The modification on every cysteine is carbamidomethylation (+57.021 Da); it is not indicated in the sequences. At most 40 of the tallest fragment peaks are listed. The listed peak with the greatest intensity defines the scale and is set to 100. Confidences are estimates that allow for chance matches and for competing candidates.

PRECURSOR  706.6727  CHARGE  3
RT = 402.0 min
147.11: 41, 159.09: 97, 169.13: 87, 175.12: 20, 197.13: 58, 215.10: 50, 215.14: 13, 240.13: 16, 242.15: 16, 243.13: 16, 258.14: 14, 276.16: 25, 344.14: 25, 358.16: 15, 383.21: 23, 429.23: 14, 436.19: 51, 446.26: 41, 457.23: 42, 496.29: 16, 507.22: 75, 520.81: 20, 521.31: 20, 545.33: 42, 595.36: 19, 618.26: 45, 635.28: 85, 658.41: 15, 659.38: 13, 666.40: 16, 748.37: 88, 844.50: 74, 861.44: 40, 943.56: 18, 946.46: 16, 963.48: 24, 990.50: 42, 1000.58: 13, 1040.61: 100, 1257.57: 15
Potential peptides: {"VDEIVQEWEELLQACEK": "very high, 99%"}
Modified residues: only the fixed ones | Molecular formula: C92H144N22O33S | Precursor error: -1.1 ppm | Explained intensity: 55% | Bond coverage: 11 of 16 | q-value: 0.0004 | Protein: Spectrin beta chain (TRIADDRAFT_32414, B3SAT8) | Position in protein: 1123-1139 | Neutral mass: 2116.996 Da
Fragment ions:
147.11: 41 [y1], 159.09: 97 [W immonium], 169.13: 87 [none], 175.12: 20 [none], 197.13: 58 [none], 215.10: 50 [b2], 215.14: 13 [int EI-28], 240.13: 16 [none], 242.15: 16 [int LQ], 243.13: 16 [int EI], 258.14: 14 [y2-18], 276.16: 25 [y2], 344.14: 25 [b3], 358.16: 15 [int DEI], 383.21: 23 [none], 429.23: 14 [a4], 436.19: 51 [y3], 446.26: 41 [none], 457.23: 42 [b4], 496.29: 16 [none], 507.22: 75 [y4], 520.81: 20 [none], 521.31: 20 [none], 545.33: 42 [none], 595.36: 19 [none], 618.26: 45 [y5-17], 635.28: 85 [y5], 658.41: 15 [none], 659.38: 13 [none], 666.40: 16 [none], 748.37: 88 [y6], 844.50: 74 [none], 861.44: 40 [y7], 943.56: 18 [none], 946.46: 16 [none], 963.48: 24 [none], 990.50: 42 [y8], 1000.58: 13 [none], 1040.61: 100 [none], 1257.57: 15 [b10]

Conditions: The sample material stems from Trichoplax sp. H2. The sample: material: whole animals. The peptides result from digestion with trypsin. Note that the data were acquired on Q Exactive with HCD fragmentation.